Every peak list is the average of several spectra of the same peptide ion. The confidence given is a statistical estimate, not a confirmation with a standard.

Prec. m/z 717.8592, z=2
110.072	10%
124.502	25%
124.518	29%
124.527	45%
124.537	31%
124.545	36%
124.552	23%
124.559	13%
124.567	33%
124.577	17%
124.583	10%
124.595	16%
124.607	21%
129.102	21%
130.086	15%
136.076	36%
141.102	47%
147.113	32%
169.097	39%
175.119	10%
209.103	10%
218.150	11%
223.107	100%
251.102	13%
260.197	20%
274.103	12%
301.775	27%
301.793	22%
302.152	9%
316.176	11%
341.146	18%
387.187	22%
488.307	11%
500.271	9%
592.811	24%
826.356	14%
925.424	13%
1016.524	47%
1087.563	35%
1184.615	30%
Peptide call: SYPAGDEQVEVLK [secure]
Modified residues: none | Calculated monoisotopic mass: 1433.7038 Da | Matched intensity: 41% | Bonds covered: 6 of 12 | Protein's organism: Escherichia coli
Ion assignments:
- 223.107: a2
- 1016.524: y9
- 136.076: Y immonium
- 1087.563: y10
- 147.113: y1
- 1184.615: y11
- 592.811: y11^2
- 129.102: y1-H2O
- 260.197: y2
- 341.146: internal PAGD
- 130.086: y1-NH3
- 251.102: b2
- 488.307: y4

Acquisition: The sample was sourced from Escherichia coli. Frag. method: HCD.